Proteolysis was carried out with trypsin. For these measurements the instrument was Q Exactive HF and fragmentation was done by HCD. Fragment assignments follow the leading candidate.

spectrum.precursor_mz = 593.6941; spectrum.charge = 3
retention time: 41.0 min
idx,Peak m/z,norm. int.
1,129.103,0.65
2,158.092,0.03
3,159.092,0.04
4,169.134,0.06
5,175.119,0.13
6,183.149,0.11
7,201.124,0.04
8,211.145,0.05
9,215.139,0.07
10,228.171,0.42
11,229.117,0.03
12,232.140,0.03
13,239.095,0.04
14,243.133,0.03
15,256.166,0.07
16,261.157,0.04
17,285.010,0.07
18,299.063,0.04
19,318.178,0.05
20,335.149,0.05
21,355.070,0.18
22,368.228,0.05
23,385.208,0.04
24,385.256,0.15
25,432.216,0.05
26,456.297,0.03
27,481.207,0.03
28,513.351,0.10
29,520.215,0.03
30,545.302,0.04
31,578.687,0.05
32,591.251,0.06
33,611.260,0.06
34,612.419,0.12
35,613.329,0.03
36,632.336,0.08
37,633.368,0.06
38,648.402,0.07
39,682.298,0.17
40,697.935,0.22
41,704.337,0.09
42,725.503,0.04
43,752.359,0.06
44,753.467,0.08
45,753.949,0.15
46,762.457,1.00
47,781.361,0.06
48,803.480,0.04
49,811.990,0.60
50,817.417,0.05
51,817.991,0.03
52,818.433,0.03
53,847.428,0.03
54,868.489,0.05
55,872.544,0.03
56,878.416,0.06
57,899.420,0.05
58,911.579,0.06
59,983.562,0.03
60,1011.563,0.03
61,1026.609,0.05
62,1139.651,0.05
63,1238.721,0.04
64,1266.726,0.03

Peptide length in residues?
14 amino acid residues.

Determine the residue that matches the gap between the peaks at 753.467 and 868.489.
The gap is 115.022, which matches aspartate (D), residue mass 115.027.

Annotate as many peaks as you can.
175.119 is y1 +R, 385.256 is y3 +PI, 513.351 is y4 +K, 612.419 is y5 +V, 725.503 is y6 +L, 911.579 is y7 +W, 456.297 is y7++, 1026.609 is y8 +D, 648.402 is y10++ +IR, 697.935 is y11++ +V, 762.457 is y12++ +E, 811.990 is y13++ +V, 256.166 is b2 +(cam)-VV, 385.208 is b3 +E, 753.467 is b6 +VIR, 868.489 is b7 +D, 1266.726 is b10 +WLV, 158.092 is y1-NH3, 368.228 is y3-NH3, 753.949 is y12-NH3++, 803.480 is y13-NH3++, 129.103 is a1, 228.171 is a2, 1238.721 is a10, 183.149 is int(PI-CO), 201.124 is int(VE-CO), 211.145 is int(PI), 229.117 is int(VE), 159.092 is W immonium

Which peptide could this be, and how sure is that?
(cam)-VVEVIRDWLVKPIR
Probability: 85%
Could also be: something unlisted (15%)

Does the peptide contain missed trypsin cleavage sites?
1, on the C-terminal side of R6.